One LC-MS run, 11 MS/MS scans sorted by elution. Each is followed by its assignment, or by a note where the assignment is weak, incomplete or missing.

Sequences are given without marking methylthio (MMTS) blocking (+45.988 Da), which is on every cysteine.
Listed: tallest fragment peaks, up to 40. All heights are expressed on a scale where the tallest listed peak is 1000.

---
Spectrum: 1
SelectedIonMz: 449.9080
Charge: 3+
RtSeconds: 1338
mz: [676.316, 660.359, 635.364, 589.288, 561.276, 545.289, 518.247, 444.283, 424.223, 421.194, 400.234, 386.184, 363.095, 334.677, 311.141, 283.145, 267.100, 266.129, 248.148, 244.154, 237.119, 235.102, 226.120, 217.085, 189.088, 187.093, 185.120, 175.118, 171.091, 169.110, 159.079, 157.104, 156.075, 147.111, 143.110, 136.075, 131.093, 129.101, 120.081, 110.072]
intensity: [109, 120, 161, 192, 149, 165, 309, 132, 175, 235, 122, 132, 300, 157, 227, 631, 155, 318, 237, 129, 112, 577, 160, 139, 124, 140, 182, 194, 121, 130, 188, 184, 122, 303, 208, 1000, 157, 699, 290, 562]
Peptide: TGVIEHEHPVTK as its M+1 isotope
Probability: 65%
Measured neutral mass: 1346.702 Da (M+1 peak)
Peaks accounted for:
  110.072 immonium H
  147.111 y1
  159.079 b2
  424.223 y7²⁺
  444.283 y4
  545.289 y9²⁺

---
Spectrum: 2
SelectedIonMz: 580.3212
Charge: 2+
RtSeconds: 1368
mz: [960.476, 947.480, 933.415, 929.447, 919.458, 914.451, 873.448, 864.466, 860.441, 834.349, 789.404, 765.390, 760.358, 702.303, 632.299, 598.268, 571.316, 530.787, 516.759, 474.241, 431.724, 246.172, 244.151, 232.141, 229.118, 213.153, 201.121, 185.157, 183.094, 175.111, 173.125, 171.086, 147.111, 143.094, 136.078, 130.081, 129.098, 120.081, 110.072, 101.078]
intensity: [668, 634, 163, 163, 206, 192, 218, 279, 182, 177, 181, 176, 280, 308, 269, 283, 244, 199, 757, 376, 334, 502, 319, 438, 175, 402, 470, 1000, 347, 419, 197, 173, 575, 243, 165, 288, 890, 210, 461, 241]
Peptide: VLSAADKN[Deamidated]NVK
Probability: 80%
Alternative assignments: VLSAADKNN[Deamidated]VK, 15%
Localization is not certain.
Measured neutral mass: 1158.628 Da
Peaks accounted for for the leading candidate:
  147.111 y1
  474.241 y9²⁺
  530.787 y10²⁺
  571.316 precursor-H2O²⁺
  789.404 y7
  860.441 y8
  914.451 b9
  947.480 y9

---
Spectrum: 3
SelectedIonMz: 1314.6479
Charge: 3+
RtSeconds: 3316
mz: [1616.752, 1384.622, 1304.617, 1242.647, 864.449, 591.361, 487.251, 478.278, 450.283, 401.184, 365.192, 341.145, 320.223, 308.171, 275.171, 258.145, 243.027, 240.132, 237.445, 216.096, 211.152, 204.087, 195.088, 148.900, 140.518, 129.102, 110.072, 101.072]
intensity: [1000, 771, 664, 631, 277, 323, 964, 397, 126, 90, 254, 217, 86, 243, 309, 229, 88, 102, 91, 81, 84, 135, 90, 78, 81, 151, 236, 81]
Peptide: LGHGLLSGEYSKPASAEGEQQPDQKGVQN[Deamidated]GIAPRM[Oxidation]FK
Probability: 35%
Measured neutral mass: 3940.922 Da
Peaks accounted for:
  101.072 immonium Q
  110.072 immonium H
  129.102 y1-H2O
  240.132 internal LSG-H2O
  258.145 internal LSG
  308.171 b3
  341.145 internal QPD
  365.192 b4
  450.283 a5
  478.278 b5
  591.361 b6
  864.449 b9
  1242.647 b12
  1304.617 b25²⁺

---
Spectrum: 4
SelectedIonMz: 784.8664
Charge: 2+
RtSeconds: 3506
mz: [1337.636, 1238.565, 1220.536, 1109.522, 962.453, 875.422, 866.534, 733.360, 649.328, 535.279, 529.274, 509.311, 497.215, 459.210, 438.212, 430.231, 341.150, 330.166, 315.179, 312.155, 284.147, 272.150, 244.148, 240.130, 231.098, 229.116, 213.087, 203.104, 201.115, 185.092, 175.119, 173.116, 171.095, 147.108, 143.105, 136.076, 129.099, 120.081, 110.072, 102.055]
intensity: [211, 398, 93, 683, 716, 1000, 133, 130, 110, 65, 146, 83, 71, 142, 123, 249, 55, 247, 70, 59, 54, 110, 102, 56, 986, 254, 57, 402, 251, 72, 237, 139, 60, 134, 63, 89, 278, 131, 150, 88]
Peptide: TEVEFSPENSSSVR as its M+1 isotope
Probability: 99%
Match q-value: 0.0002
Measured neutral mass: 1567.718 Da (M+1 peak)
Peaks accounted for:
  102.055 immonium E
  120.081 immonium F
  175.119 y1
  185.092 internal SP
  203.104 a2
  213.087 b2-H2O
  229.116 internal EV
  231.098 b2
  312.155 b3-H2O
  330.166 b3
  438.212 y8²⁺
  459.210 b4
  535.279 y5
  649.328 y6
  875.422 y8
  962.453 y9
  1109.522 y10
  1238.565 y11
  1337.636 y12

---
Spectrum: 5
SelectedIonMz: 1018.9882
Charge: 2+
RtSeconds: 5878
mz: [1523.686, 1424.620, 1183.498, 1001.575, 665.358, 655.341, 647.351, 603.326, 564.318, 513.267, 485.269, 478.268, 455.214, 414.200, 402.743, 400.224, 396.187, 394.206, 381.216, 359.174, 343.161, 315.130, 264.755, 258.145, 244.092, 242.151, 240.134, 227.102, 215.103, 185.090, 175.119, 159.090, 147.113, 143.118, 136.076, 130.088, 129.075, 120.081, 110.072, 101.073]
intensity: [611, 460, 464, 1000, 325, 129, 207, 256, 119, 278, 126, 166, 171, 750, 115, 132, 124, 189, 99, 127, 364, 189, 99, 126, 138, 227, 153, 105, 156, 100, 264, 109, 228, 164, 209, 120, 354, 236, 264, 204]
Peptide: VDQAVVQICGESEKEVEK as its M+1 isotope
Probability: 90%
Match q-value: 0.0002
Measured neutral mass: 2035.962 Da (M+1 peak)
Peaks accounted for:
  130.088 y1-NH3
  147.113 y1
  215.103 b2
  258.145 y2-H2O
  315.130 internal DQA
  343.161 b3
  396.187 b4-H2O
  414.200 b4
  485.269 a5
  513.267 b5
  1183.498 y10

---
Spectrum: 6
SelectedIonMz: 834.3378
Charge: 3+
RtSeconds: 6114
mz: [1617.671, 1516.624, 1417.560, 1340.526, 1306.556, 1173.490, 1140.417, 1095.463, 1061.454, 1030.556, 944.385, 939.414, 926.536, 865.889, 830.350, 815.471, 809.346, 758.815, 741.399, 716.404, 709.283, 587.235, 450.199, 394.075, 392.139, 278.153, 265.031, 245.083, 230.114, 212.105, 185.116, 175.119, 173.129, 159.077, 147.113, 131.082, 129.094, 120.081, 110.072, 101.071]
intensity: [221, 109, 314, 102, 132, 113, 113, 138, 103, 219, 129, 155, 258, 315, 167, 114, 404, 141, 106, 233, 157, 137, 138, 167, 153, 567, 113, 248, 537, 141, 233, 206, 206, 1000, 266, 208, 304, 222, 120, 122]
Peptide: TGACDEFLTVDETQNHQDGDMK as its M+1 isotope
Probability: 99%
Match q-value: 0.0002
Measured neutral mass: 2499.992 Da (M+1 peak)
Peaks accounted for:
  101.071 immonium Q
  110.072 immonium H
  120.081 immonium F
  131.082 a2
  147.113 y1
  159.077 b2
  212.105 b3-H2O
  230.114 b3
  265.031 internal CD
  278.153 y2
  394.075 internal CDE
  450.199 y4
  709.283 y12²⁺
  758.815 y13²⁺
  809.346 y14²⁺
  830.350 y7
  865.889 y15²⁺
  939.414 y16²⁺
  944.385 y8
  1061.454 y18²⁺
  1173.490 y10
  1417.560 y12
  1516.624 y13
  1617.671 y14

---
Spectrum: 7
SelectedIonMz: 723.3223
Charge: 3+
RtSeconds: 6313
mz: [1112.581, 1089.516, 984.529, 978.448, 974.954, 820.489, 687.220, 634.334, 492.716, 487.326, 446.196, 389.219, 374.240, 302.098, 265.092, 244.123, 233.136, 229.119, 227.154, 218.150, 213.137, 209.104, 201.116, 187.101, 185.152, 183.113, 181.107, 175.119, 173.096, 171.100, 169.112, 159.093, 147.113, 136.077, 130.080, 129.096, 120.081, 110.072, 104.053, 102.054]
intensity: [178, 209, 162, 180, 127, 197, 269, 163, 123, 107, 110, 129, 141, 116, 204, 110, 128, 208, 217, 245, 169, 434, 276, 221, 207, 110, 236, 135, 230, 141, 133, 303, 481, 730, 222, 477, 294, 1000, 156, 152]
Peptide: CEHDGVMTGAN[Deamidated]GEVSFINIK
Probability: 65%
Alternative assignments: CEHDGVMTGANGEVSFINIK as its M+1 isotope, 5%
Deamidation and a 13C precursor both add about 1 Da.
Measured neutral mass: 2166.945 Da
Peaks accounted for for the leading candidate:
  102.054 immonium E
  104.053 immonium M
  110.072 immonium H
  120.081 immonium F
  147.113 y1
  302.098 internal N[Deamidated]GE
  374.240 y3
  487.326 y4
  687.220 b6
  820.489 y7

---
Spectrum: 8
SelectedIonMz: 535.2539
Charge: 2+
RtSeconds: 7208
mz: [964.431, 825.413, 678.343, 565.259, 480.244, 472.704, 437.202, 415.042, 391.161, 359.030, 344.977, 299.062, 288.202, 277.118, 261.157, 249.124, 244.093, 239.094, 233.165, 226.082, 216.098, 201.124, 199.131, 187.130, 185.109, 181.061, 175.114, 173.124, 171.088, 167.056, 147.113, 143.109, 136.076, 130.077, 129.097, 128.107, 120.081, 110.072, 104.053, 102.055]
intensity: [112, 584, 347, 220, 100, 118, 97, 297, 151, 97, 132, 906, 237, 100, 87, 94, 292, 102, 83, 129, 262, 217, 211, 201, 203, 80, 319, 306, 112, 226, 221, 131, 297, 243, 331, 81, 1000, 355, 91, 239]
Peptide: NEFLQLCR as its M+1 isotope
Probability: 98%
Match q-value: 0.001
Measured neutral mass: 1068.493 Da (M+1 peak)
Peaks accounted for:
  102.055 immonium E
  120.081 immonium F
  216.098 a2
  226.082 b2-H2O
  244.093 b2
  391.161 b3
  437.202 y3
  565.259 y4
  678.343 y5
  825.413 y6

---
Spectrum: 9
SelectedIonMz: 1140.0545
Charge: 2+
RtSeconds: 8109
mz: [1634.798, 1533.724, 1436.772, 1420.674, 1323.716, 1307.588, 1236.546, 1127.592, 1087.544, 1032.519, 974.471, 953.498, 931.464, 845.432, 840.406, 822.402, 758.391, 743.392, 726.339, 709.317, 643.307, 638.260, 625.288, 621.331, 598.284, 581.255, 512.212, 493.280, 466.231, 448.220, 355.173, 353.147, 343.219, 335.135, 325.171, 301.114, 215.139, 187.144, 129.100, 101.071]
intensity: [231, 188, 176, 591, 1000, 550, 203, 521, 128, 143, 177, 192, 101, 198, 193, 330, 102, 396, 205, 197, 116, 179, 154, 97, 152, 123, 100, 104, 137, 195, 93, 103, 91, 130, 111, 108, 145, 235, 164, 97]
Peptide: TIDGQQTIIACIESHQFQAK as its M+2 isotope
Probability: 99%
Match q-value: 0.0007
Measured neutral mass: 2278.094 Da (M+2 peak)
Peaks accounted for:
  101.071 immonium Q
  187.144 a2
  215.139 b2
  301.114 internal DGQ
  493.280 y4
  621.331 y5
  625.288 b6-H2O
  643.307 b6
  726.339 b7-H2O
  758.391 y6
  840.406 b8-NH3
  845.432 y7
  953.498 b9-NH3
  974.471 y8
  1087.544 y9
  1236.546 y10
  1307.588 y11
  1420.674 y12
  1634.798 y14

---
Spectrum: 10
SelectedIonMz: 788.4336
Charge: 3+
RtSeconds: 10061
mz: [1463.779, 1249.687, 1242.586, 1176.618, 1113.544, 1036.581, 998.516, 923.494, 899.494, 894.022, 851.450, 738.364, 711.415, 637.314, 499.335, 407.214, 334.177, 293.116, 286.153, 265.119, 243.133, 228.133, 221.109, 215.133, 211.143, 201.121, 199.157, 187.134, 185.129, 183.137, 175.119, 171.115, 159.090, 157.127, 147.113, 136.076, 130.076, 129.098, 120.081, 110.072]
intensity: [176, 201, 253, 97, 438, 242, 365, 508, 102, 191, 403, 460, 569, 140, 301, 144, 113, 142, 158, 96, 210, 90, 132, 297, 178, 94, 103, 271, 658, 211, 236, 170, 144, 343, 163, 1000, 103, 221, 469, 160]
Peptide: IALECPIITLNVLPDPDKPVR as its M+1 isotope
Probability: 90%
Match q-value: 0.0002
Measured neutral mass: 2362.279 Da (M+1 peak)
Peaks accounted for:
  175.119 y1
  185.129 b2
  499.335 y4
  711.415 y6
  894.022 y16²⁺
  923.494 y8
  1036.581 y9
  1249.687 y11

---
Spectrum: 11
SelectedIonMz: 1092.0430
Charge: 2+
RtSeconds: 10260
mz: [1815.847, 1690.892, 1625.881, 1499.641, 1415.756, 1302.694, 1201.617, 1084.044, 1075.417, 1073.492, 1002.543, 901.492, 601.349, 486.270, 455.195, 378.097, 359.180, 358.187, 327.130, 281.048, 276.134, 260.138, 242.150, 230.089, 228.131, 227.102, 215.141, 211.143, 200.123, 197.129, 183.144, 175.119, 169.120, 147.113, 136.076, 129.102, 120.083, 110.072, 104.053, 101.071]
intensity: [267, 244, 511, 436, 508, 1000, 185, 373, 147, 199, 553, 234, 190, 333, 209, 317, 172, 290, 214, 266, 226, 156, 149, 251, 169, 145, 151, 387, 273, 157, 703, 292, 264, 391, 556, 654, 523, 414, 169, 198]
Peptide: MCPIFQISNVTGENLDLLK as its M+2 isotope
Probability: 90%
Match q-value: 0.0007
Measured neutral mass: 2182.071 Da (M+2 peak)
Peaks accounted for:
  101.071 immonium Q
  104.053 immonium M
  120.083 immonium F
  129.102 y1-H2O
  147.113 y1
  281.048 b2
  378.097 b3
  486.270 internal PIFQ
  901.492 y8
  1002.543 y9
  1302.694 y12
  1415.756 y13
  1690.892 y15

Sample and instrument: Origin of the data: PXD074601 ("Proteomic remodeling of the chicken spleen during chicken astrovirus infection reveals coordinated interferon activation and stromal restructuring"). Sample organism: Gallus gallus. Recorded for this sample: strain: specific-pathogen-free White Leghorn; material: spleen; time: 4 days post-infection. Digestion was done with trypsin. Data were collected on Q Exactive.